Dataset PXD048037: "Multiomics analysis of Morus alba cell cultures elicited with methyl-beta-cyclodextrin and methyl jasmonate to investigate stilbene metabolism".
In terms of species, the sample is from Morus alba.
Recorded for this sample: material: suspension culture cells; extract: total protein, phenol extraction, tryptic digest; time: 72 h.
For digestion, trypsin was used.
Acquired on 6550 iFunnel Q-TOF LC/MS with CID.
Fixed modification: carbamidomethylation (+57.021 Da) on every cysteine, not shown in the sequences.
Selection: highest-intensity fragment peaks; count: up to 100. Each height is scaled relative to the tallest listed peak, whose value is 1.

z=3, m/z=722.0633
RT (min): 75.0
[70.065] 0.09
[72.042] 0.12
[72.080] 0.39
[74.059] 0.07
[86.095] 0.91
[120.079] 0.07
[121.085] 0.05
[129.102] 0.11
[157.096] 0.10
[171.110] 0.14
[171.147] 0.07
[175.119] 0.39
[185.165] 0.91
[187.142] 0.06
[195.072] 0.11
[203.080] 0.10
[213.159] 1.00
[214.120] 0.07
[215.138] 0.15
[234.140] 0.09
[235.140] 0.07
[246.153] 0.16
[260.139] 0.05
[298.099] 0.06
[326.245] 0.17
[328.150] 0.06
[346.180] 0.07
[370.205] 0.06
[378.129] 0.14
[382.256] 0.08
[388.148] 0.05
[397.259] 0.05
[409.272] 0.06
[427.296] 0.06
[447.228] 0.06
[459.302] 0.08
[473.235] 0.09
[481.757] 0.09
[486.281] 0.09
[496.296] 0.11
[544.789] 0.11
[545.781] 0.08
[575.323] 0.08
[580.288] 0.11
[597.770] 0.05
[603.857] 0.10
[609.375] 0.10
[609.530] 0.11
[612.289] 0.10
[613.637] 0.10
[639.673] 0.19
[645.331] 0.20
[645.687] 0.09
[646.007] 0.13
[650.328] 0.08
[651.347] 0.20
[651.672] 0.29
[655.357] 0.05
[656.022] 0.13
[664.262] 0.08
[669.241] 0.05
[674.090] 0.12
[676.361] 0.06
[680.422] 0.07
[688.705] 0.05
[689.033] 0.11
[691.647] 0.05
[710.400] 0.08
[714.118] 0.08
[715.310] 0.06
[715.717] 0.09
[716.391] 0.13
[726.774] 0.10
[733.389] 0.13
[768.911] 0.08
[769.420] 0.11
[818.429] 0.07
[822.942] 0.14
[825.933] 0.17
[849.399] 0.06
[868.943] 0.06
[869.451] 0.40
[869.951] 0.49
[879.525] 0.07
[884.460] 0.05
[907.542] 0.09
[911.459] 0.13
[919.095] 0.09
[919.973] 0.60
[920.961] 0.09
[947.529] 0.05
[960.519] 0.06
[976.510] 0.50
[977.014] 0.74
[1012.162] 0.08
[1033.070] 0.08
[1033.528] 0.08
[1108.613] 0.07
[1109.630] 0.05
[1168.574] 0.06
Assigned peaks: 175.119 [y1+]; 246.153 [y2+]; 496.296 [y4+]; 609.375 [y5+]; 680.422 [y6+]; 397.259 [y7++]; 907.542 [y8+]; 1108.613 [y10+]; 733.389 [y13++]; 768.911 [y14++]; 825.933 [y15++]; 869.451 [y16++]; 919.973 [y17++]; 976.510 [y18++]; 651.347 [y18+++]; 1033.070 [y19++]; 213.159 [b2+]; 326.245 [b3+]; 427.296 [b4+]; 911.459 [y17-NH3++]; 185.165 [a2+]; 716.391 [precursor-NH3+++]; 215.138 [internal-LT]; 388.148 [internal-SNAD]; 72.080 [V immonium]; 74.059 [T immonium]; 86.095 [L/I immonium]; 869.951 [y16++ M+1]; 977.014 [y18++ M+1]
Putative peptide: VLLTSNADEISNNIALHLAR
Match confidence: near certain
Modified residues: none | Elemental formula: C93H158N28O31 | Calculated mass: 2163.1648 Da | Error: +1.5 ppm | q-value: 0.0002 | From protein: Uncharacterized protein (L484_010796, W9SIL0) | Location: 9-28 | Neutral mass: 2163.168 Da